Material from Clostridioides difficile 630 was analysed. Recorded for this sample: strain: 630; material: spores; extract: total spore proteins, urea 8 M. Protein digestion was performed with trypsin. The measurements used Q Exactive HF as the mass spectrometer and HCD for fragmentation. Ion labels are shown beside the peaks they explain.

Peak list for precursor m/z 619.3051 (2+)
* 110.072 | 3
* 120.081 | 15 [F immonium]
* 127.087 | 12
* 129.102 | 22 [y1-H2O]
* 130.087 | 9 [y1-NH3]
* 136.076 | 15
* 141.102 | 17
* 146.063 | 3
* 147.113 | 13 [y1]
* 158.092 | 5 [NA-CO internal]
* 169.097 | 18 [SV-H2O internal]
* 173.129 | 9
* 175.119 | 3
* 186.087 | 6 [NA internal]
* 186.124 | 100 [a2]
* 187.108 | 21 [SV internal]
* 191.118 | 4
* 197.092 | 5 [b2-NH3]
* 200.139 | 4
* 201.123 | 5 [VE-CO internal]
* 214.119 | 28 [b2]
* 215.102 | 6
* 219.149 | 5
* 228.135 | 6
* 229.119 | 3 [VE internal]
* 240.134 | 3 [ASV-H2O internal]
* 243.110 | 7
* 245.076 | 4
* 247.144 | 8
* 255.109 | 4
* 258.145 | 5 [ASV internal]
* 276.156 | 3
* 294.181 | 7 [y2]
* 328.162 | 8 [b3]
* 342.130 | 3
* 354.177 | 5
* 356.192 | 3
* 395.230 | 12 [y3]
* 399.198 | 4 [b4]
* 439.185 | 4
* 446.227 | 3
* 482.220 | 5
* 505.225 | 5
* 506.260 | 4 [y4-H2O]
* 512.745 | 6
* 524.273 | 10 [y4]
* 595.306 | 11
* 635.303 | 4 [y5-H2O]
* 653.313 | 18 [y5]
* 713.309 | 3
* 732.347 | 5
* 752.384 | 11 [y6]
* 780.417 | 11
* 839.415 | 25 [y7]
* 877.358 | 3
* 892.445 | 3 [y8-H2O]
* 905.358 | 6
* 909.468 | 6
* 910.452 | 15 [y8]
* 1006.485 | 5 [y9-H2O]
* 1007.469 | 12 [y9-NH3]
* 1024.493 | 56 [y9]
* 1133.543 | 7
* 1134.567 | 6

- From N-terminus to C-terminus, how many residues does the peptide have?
  The peptide has 11 residues.

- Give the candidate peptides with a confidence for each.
  NVNASVEETFK - confident, 99%

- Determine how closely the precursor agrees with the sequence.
  Against the calculated m/z of 619.3066, the error is -2.4 ppm.

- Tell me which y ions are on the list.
  y1, y2, y3, y4, y5, y6, y7, y8 and y9.

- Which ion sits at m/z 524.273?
  Peak m/z 524.273 -> y4: the last 4 residues (ETFK), charge 1+.

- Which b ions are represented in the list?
  b2, b3 and b4.